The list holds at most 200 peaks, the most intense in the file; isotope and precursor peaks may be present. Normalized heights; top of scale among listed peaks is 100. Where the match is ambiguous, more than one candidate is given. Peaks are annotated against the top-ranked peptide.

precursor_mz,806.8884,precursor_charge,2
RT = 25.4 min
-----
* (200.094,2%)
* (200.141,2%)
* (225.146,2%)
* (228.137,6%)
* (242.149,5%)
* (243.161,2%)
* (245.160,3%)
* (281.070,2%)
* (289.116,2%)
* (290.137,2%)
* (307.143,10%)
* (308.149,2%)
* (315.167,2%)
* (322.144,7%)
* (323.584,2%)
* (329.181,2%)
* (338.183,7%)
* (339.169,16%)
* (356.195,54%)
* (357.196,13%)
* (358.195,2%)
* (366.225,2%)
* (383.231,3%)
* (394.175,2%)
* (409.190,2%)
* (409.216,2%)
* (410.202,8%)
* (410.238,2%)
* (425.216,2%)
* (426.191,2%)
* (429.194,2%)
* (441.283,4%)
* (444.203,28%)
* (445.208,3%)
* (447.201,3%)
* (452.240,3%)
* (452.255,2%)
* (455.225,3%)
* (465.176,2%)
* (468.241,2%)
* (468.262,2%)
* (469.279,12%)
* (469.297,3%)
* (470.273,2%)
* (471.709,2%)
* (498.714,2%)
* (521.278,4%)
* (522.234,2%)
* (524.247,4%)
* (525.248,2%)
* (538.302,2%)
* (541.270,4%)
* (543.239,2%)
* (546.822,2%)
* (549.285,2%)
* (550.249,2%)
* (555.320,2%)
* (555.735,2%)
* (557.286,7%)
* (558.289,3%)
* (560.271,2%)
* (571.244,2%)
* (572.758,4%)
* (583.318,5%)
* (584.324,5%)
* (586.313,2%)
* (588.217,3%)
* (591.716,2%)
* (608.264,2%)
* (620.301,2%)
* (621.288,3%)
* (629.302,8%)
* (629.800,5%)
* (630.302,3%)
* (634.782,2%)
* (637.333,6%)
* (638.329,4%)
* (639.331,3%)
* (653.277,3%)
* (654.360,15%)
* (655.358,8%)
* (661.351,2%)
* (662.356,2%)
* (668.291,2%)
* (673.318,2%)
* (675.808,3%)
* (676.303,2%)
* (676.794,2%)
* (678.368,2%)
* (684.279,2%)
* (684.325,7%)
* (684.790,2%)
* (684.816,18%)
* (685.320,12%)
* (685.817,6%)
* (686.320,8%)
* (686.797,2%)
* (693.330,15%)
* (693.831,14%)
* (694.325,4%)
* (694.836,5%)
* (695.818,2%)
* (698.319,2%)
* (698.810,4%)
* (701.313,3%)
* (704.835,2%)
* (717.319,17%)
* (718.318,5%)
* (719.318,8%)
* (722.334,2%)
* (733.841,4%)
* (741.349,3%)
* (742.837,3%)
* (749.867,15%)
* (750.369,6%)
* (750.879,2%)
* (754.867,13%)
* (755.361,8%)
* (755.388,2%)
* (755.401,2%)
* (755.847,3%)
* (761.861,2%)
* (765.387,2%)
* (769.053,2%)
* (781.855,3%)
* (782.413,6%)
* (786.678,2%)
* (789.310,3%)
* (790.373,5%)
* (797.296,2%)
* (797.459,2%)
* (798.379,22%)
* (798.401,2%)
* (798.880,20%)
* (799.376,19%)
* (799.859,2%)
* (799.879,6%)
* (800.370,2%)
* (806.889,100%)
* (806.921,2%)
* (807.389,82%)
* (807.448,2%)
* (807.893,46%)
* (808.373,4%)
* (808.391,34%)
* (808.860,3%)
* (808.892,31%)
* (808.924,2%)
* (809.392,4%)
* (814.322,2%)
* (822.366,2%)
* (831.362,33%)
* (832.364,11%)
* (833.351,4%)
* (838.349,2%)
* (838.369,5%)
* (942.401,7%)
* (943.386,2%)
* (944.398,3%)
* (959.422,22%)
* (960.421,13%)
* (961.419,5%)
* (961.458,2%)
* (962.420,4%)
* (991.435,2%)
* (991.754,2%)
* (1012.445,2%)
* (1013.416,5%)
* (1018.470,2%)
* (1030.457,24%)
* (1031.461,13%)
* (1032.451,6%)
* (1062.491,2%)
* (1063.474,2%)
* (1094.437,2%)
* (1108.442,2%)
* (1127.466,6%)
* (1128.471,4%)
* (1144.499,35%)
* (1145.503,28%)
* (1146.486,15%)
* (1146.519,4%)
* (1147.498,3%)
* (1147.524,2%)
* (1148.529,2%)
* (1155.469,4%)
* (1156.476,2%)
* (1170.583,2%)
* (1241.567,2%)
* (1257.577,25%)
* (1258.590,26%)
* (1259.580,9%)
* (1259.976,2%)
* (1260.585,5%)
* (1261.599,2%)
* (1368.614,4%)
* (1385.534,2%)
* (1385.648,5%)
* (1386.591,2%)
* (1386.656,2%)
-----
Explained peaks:
  307.143 y2 +C(cam)K
  444.203 y3 +H
  557.286 y4 +I
  717.319 y5 +C(cam)
  831.362 y6 +N
  959.422 y7 +Q
  1030.457 y8 +A
  1144.499 y9 +N
  572.758 y9(2+)
  1257.577 y10 +I
  629.302 y10(2+)
  1385.648 y11 +Q
  693.330 y11(2+)
  749.867 y12(2+) +L
  228.137 b2 +NL
  356.195 b3 +Q
  469.279 b4 +I
  583.318 b5 +N
  654.360 b6 +A
  782.413 b7 +Q
  733.841 b12(2+)
  426.191 y3-H2O
  814.322 y6-NH3
  942.401 y7-NH3
  471.709 y7-NH3(2+)
  1013.416 y8-NH3
  1127.466 y9-NH3
  1368.614 y11-NH3
  684.816 y11-NH3(2+)
  741.349 y12-NH3(2+)
  338.183 b3-H2O
  339.169 b3-NH3
  452.255 b4-NH3
  637.333 b6-NH3
  765.387 b7-NH3
  200.141 a2
  441.283 a4
  798.379 precursor-NH3(2+)
  806.889 precursor(2+)
  242.149 int LQ
  308.149 y2 isotope
  357.196 b3 isotope
  445.208 y3 isotope
  558.289 y4 isotope
  629.800 y10(2+) isotope
  630.302 y10(2+) 2nd isotope
  655.358 b6 isotope
  685.320 y11-NH3(2+) isotope
  685.817 y11-NH3(2+) 2nd isotope
  686.320 y11-NH3(2+) 3rd isotope
  693.831 y11(2+) isotope
  718.318 y5 isotope
  750.369 y12(2+) isotope
  798.880 precursor-NH3(2+) isotope
  799.376 precursor-NH3(2+) 2nd isotope
  799.879 precursor-NH3(2+) 3rd isotope
  807.389 precursor(2+) isotope
  807.893 precursor(2+) 2nd isotope
  808.391 precursor(2+) 3rd isotope
  832.364 y6 isotope
  960.421 y7 isotope
  961.419 y7 2nd isotope
  962.420 y7 3rd isotope
  1031.461 y8 isotope
  1128.471 y9-NH3 isotope
  1145.503 y9 isotope
  1258.590 y10 isotope
  1386.656 y11 isotope
Suggested sequence: NLQINAQNC(cam)IHC(cam)K 99%
Modified residues: carbamidomethylation on C9 and carbamidomethylation on C12 | Matched intensity: 71% | Backbone bonds with an ion: 12 of 12 | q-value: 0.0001

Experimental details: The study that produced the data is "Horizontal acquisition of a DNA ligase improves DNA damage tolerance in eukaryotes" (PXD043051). Source organism: Adineta vaga. Experimental condition: material: whole animal soluble protein extract. The protease here was trypsin. The instrument was timsTOF Pro.